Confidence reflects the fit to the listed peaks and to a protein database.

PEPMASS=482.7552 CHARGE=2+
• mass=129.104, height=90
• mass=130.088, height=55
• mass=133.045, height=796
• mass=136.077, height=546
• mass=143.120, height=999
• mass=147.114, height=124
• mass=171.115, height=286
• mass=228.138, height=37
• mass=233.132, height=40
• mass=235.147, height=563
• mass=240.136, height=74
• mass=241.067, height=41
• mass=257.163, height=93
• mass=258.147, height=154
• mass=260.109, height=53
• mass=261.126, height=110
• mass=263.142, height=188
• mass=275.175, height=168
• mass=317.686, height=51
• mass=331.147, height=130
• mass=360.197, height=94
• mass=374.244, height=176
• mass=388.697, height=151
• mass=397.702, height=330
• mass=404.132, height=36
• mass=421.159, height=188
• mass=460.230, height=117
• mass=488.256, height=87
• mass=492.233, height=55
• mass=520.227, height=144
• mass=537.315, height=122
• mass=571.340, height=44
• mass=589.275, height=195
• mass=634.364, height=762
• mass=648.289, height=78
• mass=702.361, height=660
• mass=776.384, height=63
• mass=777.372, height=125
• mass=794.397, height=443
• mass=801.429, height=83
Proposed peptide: YVLENNGR [probable, 90%]
PTMs: none
Molecular formula: C41H65N13O14
Calculated mass: 963.4774 Da
Share of listed intensity explained: 28%
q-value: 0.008
Peaks accounted for: 136.077 [imm(Y)], 235.147 [a2], 263.142 [b2], 460.230 [y4], 589.275 [y5], 702.361 [y6], 801.429 [y7]

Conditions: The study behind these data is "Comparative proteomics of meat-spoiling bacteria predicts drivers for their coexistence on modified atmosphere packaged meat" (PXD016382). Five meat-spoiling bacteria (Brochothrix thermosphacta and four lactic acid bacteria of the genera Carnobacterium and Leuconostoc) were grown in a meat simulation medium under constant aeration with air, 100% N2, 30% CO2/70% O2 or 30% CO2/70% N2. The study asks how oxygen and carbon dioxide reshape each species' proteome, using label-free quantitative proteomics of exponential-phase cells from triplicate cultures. Sample details: material: bacterial cells; medium: meat simulation medium; time: exponential growth phase. The enzyme used for digestion was trypsin. Fragment spectra were generated by HCD and measured on Q Exactive HF-X.